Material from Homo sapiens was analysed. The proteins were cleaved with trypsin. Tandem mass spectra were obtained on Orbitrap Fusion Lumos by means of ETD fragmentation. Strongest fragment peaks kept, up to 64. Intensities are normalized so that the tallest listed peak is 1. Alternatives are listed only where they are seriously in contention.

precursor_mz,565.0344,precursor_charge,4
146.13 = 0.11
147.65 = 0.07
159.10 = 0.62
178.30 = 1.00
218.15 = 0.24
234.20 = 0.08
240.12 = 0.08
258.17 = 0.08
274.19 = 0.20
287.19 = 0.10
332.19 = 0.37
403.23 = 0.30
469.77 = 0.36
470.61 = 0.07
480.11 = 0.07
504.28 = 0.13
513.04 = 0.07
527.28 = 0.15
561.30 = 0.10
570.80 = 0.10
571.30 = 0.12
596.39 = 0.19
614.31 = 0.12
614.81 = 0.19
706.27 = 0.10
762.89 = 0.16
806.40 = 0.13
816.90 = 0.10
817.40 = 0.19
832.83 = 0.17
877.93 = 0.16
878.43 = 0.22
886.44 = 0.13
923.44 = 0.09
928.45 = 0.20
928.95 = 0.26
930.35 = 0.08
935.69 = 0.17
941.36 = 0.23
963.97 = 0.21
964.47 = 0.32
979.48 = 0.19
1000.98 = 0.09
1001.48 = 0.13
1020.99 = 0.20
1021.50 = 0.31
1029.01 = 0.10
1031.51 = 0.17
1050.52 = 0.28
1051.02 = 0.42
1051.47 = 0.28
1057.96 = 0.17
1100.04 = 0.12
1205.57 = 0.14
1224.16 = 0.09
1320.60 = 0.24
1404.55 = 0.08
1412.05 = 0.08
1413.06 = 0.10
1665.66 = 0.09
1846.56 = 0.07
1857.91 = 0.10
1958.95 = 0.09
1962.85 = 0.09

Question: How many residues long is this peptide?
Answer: Length: 23 residues.

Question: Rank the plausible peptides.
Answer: TVNATGSSAAPGSSDKPSDPRVR - 0.99

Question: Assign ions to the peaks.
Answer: 159.10 is z1, 1051.02 is c22 2+ M+1, 332.19 is c3, 469.77 is z8 2+, 964.47 is z20 2+ M+1, 1021.50 is z21 2+ M+1, 403.23 is c4, 1050.52 is c22 2+, 928.95 is z19 2+ M+1, 1320.60 is c15, 218.15 is c2, 878.43 is z18 2+ M+1, 963.97 is z20 2+, 274.19 is y2, 928.45 is z19 2+, 1020.99 is z21 2+, 817.40 is c18 2+ M+1, 1031.51 is c12, 877.93 is z18 2+, 527.28 is z9 2+, 1205.57 is c14, 504.28 is c5, 1001.48 is c21 2+ M+1, 806.40 is c9, 571.30 is z10 2+ M+1, 614.31 is z11 2+, 816.90 is c18 2+, 561.30 is c6, 570.80 is z10 2+, 1000.98 is c21 2+, 258.17 is z2

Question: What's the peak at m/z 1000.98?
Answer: Assignment for m/z 1000.98: c21 2+, i.e. the first 21 residues (TVNATGSSAAPGSSDKPSDPR), charge 2+.

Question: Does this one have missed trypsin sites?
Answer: Yes: after R21 (1 in all).

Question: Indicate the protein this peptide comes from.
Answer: Zinc finger CCCH domain-containing protein 4 (ZC3H4, Q9UPT8), residues 1052 to 1074.

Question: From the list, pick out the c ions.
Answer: c2, c3, c4, c5, c6, c9, c12, c14, c15, c18, c21 and c22.